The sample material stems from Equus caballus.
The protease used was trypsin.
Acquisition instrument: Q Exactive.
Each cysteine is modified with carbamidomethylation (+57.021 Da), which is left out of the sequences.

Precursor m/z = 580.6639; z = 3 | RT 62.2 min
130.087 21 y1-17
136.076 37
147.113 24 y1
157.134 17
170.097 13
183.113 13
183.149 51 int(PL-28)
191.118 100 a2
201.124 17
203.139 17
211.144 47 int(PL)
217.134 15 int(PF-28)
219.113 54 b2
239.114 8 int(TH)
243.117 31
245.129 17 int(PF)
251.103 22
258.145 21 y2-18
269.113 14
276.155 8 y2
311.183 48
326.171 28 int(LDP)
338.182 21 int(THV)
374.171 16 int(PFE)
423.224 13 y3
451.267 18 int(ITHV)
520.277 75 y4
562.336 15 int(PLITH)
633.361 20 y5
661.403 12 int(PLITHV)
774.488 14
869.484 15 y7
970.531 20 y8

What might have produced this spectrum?
* FALDPLITHVLPFEK: 0.99

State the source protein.
Alcohol dehydrogenase E chain (P00327), residues 341 to 355 (not unique: other genes encoding it, 5).